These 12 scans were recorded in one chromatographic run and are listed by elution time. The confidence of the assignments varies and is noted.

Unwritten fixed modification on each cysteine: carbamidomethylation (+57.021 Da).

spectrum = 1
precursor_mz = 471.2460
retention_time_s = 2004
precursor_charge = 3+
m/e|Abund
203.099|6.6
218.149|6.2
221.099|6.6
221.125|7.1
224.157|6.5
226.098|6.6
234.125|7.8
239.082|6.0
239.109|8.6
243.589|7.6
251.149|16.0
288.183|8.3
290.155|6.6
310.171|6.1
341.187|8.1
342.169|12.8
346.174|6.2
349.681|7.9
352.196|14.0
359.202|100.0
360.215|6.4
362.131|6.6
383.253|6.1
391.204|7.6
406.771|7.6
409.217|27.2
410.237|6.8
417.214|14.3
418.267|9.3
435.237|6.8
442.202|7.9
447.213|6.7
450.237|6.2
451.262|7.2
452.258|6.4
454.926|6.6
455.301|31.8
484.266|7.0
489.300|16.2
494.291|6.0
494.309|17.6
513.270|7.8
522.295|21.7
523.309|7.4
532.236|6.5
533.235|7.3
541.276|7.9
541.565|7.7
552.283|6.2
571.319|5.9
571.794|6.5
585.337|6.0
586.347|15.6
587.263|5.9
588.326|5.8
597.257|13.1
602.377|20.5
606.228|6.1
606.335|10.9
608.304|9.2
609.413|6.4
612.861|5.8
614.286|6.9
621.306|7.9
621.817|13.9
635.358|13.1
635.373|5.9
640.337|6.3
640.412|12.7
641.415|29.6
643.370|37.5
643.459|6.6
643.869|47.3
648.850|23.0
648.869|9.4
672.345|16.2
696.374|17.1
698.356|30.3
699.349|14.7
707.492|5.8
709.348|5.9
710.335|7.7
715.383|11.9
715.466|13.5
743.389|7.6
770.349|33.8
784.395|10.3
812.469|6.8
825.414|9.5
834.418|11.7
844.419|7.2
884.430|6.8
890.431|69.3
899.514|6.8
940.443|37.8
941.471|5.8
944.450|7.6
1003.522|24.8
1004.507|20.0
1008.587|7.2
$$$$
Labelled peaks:
* 341.187 = y3-H2O
* 342.169 = y3-NH3
* 352.196 = int(ITH)
* 359.202 = y3
* 362.131 = int(YTD[Dehydrated])
* 391.204 = b4-H2O
* 409.217 = b4
* 417.214 = y7++
* 494.309 = a5
* 522.295 = b5
* 552.283 = y5-NH3
* 621.306 = y11++
* 825.414 = b8-H2O
* 890.431 = y8
* 940.443 = b9
* 1003.522 = y9
Possible peptides:
* GITHIGYTD[Dehydrated]LPSR (50%)
* GITHIGYT[Dehydrated]DLPSR (40%)
* something else (10%)

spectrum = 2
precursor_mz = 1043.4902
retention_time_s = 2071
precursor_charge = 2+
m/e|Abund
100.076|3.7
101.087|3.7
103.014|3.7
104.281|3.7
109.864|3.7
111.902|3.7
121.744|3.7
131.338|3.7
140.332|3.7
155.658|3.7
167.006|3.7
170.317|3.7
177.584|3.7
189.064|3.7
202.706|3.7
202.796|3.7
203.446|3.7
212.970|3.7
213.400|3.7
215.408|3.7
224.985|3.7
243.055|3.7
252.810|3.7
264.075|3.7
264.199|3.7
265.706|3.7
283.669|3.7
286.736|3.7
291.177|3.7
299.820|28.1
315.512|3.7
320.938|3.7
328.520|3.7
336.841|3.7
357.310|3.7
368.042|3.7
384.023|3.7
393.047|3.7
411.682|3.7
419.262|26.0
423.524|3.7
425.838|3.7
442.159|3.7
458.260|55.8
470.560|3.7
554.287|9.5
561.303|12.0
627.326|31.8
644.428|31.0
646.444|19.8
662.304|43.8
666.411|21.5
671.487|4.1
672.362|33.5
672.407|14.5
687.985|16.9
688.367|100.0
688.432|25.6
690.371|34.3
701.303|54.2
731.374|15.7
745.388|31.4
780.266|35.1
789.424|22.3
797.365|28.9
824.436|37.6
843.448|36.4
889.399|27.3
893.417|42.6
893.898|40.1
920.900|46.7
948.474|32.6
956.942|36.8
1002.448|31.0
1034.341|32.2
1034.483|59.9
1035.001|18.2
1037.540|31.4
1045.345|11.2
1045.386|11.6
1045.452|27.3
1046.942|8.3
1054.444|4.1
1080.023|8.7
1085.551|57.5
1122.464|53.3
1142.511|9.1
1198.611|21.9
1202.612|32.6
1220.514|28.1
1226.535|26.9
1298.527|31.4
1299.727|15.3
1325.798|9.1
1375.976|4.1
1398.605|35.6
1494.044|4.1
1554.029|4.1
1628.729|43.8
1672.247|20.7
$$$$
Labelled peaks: none
Possible peptides: no reliable match

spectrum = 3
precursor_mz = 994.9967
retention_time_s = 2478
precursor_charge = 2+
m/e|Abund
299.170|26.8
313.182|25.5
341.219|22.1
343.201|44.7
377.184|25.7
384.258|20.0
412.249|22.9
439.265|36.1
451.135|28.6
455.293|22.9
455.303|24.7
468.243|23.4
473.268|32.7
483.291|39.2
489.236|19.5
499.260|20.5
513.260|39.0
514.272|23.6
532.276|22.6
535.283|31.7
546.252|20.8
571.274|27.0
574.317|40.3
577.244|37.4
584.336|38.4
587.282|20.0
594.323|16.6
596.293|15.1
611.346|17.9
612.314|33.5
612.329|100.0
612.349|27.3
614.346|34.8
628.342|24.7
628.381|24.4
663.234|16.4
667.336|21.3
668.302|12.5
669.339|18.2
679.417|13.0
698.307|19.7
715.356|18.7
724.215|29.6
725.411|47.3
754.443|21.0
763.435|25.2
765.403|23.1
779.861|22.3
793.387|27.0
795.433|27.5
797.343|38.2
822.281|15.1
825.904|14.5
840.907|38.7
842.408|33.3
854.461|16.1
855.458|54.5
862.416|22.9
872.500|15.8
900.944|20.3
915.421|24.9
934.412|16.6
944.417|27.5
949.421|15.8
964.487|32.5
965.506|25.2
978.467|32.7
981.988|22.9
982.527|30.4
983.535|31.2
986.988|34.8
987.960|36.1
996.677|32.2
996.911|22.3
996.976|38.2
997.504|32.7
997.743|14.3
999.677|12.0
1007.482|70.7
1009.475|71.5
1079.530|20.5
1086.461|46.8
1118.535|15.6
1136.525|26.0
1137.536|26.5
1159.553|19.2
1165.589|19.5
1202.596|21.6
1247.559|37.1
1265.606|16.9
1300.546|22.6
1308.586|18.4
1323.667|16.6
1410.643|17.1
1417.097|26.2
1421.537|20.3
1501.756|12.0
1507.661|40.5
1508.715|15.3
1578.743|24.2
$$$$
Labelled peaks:
* 341.219 = b4
* 384.258 = a5
* 412.249 = b5
* 455.293 = a6
* 468.243 = y4
* 483.291 = b6
* 584.336 = a7
* 594.323 = b7-H2O
* 596.293 = y5
* 612.329 = b7
* 667.336 = y6
* 725.411 = b8
* 854.461 = b9
* 900.944 = y17-H2O++
* 964.487 = b10-H2O
* 965.506 = b10-NH3
* 982.527 = b10
* 983.535 = b10 iso1
* 1007.482 = y9
* 1247.559 = y11-NH3
Possible peptides:
* IGVAAAELEQPDQAQSAYK (99%)
PTMs: none | Bonds covered: 10 of 18 | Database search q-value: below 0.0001 | Specificity: one end was not made by the enzyme

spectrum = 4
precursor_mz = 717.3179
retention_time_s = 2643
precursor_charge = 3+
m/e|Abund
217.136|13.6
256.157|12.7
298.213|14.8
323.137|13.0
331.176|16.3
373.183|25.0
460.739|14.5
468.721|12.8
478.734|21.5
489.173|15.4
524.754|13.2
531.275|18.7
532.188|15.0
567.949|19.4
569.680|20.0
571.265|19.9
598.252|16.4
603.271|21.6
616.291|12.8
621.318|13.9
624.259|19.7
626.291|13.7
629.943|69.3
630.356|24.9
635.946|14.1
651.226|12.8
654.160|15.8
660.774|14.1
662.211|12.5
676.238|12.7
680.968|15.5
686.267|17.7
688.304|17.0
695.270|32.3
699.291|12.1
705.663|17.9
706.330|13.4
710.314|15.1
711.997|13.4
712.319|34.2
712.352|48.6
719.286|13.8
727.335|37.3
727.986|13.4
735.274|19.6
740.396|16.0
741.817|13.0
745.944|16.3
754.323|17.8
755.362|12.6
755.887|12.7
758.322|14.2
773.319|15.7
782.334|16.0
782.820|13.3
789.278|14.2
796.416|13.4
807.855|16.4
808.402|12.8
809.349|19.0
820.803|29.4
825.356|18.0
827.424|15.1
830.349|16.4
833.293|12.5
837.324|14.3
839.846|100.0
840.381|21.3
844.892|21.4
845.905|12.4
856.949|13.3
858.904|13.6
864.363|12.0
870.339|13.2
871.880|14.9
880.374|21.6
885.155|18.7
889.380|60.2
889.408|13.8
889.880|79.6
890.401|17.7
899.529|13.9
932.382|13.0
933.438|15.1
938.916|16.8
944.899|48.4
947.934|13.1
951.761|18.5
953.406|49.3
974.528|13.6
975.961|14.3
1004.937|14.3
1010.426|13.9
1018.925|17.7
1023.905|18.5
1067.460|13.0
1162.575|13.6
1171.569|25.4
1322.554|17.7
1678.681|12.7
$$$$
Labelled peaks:
* 217.136 = a2
* 373.183 = b3
* 603.271 = y10++
* 626.291 = y5
* 660.774 = y11++
* 710.314 = y6-NH3
* 727.335 = y6
* 773.319 = y13-H2O++
* 782.334 = y13++
* 808.402 = y7-H2O
* 839.846 = y14++
* 880.374 = b15-NH3++
* 889.380 = y15++
* 889.880 = y15++ iso1
* 944.899 = y16-NH3++
* 953.406 = y16++
* 1010.426 = y17-NH3++
* 1018.925 = y17++
* 1678.681 = y14
Possible peptides:
* IMQVN[Deamidated]GWDM[Oxidation]TMVTHDQAR (50%)
* IMQVN[Deamidated]GWDMTM[Oxidation]VTHDQAR (45%)

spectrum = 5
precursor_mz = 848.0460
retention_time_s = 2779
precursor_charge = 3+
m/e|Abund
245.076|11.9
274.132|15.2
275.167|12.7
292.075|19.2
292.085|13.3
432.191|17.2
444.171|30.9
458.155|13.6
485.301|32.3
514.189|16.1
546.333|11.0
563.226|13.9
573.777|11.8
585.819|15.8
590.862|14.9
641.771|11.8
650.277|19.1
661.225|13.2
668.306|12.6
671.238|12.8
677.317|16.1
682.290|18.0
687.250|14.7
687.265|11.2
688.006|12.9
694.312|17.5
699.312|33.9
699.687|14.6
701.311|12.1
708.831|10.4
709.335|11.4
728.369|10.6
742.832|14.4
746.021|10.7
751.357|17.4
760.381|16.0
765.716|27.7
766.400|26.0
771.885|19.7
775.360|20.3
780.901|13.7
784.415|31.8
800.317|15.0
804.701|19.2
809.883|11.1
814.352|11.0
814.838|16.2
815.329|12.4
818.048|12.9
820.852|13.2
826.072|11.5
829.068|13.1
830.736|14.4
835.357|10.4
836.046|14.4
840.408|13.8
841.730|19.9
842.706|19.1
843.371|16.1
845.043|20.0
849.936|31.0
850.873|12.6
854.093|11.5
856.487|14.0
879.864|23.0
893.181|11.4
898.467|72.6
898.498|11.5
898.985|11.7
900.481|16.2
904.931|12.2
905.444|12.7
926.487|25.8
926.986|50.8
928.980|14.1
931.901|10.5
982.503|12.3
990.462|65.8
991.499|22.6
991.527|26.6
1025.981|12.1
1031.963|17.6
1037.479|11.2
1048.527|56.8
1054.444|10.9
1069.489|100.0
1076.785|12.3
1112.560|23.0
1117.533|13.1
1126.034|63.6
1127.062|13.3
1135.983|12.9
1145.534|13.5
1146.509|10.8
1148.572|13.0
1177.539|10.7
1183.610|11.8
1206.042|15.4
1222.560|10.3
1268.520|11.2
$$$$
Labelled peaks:
* 275.167 = y2
* 292.075 = b2
* 432.191 = int(CLSA)
* 485.301 = y4
* 563.226 = b5
* 661.225 = b6-NH3
* 699.312 = b13++
* 742.832 = b14++
* 766.400 = y7-H2O
* 784.415 = y7
* 879.864 = b16++
* 898.467 = y8
* 990.462 = y18++
* 1025.981 = y19++
* 1069.489 = y20++
* 1117.533 = y21-NH3++
* 1126.034 = y21++
* 1145.534 = y10
* 1206.042 = y22++
Possible peptides:
* MCLSAN[Deamidated]GEHPSLVSCNPSDPLQK (25%)
* something else (75%)

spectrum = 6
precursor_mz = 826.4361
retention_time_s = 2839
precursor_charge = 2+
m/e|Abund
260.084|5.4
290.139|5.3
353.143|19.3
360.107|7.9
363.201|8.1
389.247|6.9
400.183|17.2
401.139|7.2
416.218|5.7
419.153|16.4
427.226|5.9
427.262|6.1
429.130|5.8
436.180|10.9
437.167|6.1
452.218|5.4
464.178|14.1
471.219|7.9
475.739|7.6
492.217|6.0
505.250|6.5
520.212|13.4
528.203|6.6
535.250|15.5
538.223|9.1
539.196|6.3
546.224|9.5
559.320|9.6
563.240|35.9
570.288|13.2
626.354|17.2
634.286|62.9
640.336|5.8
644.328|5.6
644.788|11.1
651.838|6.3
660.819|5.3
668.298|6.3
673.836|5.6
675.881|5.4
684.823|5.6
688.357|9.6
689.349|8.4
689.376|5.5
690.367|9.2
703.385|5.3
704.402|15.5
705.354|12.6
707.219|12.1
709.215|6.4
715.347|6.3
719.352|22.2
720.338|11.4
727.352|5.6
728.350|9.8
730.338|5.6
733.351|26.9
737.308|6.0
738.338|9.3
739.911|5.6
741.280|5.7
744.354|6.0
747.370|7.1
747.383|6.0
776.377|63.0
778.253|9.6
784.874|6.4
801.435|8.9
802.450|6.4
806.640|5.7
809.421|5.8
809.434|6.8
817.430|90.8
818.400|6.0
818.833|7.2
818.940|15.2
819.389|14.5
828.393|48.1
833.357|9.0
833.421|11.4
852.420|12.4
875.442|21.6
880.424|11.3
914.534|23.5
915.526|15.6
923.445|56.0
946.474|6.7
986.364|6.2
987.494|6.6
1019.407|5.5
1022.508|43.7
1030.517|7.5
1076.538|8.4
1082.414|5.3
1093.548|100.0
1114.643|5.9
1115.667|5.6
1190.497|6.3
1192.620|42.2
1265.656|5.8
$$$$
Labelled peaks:
* 363.201 = y3
* 520.212 = b5-H2O
* 538.223 = b5
* 559.320 = y5
* 626.354 = y11++
* 675.881 = y12++
* 688.357 = y6
* 704.402 = y13++
* 720.338 = b7-H2O
* 738.338 = b7
* 801.435 = y7
* 817.430 = p-H2O++
* 833.421 = b8-H2O
* 914.534 = y8
* 1076.538 = b10-NH3
* 1093.548 = b10
* 1114.643 = y10
Possible peptides:
* EN[Deamidated]GVHSLIIEPVTSR (98%)
PTMs: deamidation on N2 | Bonds covered: 9 of 14 | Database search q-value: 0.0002

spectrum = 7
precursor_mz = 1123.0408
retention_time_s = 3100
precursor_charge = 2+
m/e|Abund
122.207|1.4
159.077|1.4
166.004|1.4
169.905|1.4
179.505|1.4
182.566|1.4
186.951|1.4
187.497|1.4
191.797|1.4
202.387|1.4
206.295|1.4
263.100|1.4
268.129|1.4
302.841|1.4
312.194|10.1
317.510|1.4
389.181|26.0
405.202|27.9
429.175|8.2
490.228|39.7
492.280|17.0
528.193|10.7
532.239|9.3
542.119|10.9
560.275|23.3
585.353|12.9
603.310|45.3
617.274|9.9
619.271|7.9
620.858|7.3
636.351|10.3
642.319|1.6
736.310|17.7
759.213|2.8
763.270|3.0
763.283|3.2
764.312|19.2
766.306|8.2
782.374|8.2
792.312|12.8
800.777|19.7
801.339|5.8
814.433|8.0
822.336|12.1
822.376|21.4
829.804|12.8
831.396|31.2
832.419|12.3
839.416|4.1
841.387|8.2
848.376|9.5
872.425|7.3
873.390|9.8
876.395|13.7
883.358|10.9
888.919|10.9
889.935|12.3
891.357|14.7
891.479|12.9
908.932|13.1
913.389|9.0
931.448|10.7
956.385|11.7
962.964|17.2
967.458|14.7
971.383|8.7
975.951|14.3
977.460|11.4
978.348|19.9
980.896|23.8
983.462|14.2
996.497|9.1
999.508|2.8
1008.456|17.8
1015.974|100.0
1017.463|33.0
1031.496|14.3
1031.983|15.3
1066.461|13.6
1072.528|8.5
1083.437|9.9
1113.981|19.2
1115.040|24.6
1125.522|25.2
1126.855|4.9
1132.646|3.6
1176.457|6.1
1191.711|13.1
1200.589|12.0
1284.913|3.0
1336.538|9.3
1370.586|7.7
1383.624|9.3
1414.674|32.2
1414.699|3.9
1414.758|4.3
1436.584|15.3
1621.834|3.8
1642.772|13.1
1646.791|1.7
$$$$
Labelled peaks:
* 312.194 = b3
* 389.181 = int(PYQ)
* 532.239 = y5
* 603.310 = b5
* 617.274 = int(PYQPM)
* 831.396 = b7
* 876.395 = y8
* 967.458 = y18++
* 999.508 = b9
* 1015.974 = y19++
* 1072.528 = y10
* 1414.674 = y14
* 1642.772 = b15
Possible peptides:
* TIPYQPMPASSPVICAGGQDR (50%)
* something else (50%)

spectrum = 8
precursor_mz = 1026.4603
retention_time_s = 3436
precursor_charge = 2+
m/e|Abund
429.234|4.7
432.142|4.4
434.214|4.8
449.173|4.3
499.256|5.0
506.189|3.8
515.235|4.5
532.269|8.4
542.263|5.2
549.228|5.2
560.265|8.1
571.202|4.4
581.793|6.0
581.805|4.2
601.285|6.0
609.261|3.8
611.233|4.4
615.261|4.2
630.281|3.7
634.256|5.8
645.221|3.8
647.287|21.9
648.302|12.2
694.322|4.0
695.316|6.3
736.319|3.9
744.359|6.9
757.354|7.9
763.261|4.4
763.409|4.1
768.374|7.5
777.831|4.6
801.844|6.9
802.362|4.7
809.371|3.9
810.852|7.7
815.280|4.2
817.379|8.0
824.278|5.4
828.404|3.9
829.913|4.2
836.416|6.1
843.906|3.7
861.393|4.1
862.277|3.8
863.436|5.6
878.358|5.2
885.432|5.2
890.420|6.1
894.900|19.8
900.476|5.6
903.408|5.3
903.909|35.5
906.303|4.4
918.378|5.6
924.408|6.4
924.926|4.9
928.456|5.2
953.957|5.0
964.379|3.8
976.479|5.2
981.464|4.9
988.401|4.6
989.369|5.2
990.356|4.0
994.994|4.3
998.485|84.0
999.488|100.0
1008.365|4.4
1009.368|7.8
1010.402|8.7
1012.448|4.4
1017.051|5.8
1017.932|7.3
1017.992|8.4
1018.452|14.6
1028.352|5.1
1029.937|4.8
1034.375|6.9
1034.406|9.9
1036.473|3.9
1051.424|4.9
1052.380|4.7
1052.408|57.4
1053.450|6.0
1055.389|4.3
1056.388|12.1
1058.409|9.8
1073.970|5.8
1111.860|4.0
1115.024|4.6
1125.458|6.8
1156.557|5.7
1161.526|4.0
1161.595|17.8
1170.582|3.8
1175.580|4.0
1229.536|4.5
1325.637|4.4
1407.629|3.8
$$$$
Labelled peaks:
* 532.269 = a5
* 560.265 = b5
* 647.287 = b6
* 694.322 = y6
* 744.359 = b7
* 801.844 = b15-H2O++
* 810.852 = b15++
* 894.900 = b17-NH3++
* 900.476 = a9
* 903.408 = b17++
* 924.408 = y17++
* 928.456 = b9
* 1017.932 = p-NH3++
Possible peptides:
* FGAFHSPALEDADFDGKPM (30%)
* something else (70%)

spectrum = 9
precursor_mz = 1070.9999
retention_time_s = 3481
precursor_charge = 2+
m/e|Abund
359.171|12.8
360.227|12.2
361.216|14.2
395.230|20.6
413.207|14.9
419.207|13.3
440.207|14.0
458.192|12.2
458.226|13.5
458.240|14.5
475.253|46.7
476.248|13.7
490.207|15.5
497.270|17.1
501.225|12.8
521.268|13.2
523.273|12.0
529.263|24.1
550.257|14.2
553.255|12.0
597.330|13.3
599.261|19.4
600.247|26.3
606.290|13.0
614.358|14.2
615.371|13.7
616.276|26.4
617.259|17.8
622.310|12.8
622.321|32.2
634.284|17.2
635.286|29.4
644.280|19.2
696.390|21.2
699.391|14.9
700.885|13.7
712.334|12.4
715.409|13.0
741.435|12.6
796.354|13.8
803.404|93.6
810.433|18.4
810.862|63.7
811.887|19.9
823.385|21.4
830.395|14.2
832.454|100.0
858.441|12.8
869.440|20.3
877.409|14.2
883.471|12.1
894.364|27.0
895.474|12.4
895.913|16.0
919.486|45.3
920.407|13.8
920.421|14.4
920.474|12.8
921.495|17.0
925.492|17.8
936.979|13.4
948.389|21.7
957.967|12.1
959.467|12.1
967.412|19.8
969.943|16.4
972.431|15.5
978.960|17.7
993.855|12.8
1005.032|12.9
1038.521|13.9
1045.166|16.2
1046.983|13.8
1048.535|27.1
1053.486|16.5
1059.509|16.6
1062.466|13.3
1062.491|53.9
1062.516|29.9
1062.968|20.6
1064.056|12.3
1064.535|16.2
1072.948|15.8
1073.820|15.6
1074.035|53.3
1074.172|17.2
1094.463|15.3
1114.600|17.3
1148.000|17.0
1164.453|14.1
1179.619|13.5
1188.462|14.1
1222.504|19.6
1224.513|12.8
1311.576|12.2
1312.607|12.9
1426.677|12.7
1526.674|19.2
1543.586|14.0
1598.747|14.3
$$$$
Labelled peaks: none
Possible peptides: no confident match

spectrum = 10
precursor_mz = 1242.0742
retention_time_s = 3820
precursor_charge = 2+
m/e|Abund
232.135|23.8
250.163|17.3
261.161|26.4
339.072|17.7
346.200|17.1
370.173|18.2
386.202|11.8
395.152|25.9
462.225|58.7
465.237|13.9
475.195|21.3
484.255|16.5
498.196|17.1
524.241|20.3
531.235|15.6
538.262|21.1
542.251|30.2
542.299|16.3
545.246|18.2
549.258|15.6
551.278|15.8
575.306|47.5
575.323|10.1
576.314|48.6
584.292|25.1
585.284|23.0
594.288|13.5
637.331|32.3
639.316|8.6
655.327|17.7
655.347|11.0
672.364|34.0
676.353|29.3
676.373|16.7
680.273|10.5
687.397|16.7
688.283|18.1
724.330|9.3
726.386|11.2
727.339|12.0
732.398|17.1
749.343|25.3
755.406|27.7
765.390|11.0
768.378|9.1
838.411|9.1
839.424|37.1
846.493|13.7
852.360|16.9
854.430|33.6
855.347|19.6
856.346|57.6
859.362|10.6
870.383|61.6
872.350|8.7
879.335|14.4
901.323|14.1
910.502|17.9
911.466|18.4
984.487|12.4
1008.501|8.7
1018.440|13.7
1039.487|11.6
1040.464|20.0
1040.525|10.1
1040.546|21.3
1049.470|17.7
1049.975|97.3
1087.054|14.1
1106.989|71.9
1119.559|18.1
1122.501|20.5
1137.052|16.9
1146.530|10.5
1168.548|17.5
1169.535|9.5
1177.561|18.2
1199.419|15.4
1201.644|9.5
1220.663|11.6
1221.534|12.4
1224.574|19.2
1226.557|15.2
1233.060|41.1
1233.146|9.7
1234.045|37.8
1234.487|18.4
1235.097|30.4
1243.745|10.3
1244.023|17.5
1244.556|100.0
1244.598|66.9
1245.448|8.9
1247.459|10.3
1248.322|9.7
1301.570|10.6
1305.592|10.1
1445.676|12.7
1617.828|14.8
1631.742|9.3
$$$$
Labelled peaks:
* 386.202 = b4
* 462.225 = y4
* 465.237 = b5-H2O
* 575.323 = y5
* 584.292 = b6
* 637.331 = b7-H2O
* 655.347 = b7
* 676.353 = y6
* 765.390 = b8-H2O
* 839.424 = y7
* 854.430 = b9
* 1039.487 = y9
* 1040.464 = y19-H2O++
* 1049.470 = y19++
* 1168.548 = y10
* 1226.557 = b12-H2O
* 1233.060 = p-H2O++
* 1244.556 = b12
Possible peptides:
* ALSNPTAQAECTAEEAYTLTEGR (99%)
PTMs: only the fixed ones | Bonds covered: 11 of 22 | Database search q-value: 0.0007 | Specificity: one end was not made by the enzyme

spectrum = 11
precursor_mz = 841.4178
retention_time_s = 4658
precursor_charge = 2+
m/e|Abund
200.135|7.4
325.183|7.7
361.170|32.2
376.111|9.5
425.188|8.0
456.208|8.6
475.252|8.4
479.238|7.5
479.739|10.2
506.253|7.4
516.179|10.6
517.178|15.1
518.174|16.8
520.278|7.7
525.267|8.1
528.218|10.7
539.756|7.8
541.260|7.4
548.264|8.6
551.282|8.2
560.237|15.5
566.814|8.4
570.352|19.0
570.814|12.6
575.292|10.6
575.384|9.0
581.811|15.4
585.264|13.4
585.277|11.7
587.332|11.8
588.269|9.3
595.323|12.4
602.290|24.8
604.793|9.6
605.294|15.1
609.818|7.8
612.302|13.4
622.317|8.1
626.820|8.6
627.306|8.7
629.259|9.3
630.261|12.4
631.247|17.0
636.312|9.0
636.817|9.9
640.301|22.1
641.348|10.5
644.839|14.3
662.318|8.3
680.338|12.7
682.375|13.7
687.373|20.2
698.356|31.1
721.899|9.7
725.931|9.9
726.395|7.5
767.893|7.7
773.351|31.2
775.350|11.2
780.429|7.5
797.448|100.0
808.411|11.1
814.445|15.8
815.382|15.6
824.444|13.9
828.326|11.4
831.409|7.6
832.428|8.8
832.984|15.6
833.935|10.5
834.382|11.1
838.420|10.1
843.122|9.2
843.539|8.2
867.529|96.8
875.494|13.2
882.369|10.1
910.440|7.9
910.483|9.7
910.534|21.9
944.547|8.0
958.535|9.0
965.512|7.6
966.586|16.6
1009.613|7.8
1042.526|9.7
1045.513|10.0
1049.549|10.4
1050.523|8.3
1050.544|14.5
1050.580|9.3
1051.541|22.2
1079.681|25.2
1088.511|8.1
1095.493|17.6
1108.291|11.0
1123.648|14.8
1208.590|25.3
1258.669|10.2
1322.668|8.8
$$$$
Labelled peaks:
* 361.170 = y3
* 587.332 = y5
* 612.302 = a5
* 640.301 = b5
* 641.348 = y6-NH3
* 832.428 = p-H2O++
* 1042.526 = y10
* 1095.493 = b10
* 1208.590 = b11
Possible peptides:
* LYAYEPADTALLLDN (40%)
* something else (60%)

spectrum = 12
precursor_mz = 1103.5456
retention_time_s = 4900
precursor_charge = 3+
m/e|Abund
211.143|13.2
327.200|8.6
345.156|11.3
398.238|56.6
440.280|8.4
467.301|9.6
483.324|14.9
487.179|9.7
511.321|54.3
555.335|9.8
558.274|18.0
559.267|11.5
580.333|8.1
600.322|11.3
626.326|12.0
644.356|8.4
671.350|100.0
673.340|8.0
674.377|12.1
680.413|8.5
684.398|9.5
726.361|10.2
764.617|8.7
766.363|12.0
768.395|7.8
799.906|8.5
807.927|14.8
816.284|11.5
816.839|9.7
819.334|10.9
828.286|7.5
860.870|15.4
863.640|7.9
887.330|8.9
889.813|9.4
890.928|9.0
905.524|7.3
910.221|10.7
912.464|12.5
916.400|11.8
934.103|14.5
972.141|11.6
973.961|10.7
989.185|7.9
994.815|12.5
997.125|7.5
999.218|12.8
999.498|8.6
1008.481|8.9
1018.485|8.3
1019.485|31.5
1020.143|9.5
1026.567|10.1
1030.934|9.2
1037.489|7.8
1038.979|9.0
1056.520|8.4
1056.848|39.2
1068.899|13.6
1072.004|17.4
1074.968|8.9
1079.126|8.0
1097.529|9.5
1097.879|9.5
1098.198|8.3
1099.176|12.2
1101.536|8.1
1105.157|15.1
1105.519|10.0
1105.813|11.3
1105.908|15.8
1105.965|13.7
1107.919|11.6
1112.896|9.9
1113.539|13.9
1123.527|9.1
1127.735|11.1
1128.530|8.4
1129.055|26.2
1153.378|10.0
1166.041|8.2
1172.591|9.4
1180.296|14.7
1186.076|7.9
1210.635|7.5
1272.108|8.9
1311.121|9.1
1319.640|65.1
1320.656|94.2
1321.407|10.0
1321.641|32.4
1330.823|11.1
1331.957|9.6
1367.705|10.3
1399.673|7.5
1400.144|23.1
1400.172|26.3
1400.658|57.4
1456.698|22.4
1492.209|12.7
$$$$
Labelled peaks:
* 327.200 = b4
* 345.156 = int(ALC)
* 398.238 = b5
* 483.324 = a6
* 511.321 = b6
* 671.350 = b7
* 768.395 = b8
* 1018.485 = y28+++
* 1072.004 = y19++
* 1097.529 = p-H2O+++
* 1097.879 = p-NH3+++
* 1128.530 = y20++
* 1311.121 = y24-NH3++
* 1319.640 = y24++
* 1399.673 = y25++
Possible peptides:
* AALAALCPGDLIQAIN[Deamidated]GESTELMTHLEAQNR (25%)
* AALAALCPGDLIQAINGESTELMTHLEAQN[Deamidated]R (5%)
* something else (70%)

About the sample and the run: Species: Homo sapiens. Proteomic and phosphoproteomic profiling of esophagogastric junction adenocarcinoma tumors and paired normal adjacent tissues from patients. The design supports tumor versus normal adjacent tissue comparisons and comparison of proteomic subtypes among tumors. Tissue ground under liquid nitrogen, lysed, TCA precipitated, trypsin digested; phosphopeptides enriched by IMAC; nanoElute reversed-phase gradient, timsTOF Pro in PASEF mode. Sample conditions: material: esophagogastric junction tissue. Protease: trypsin.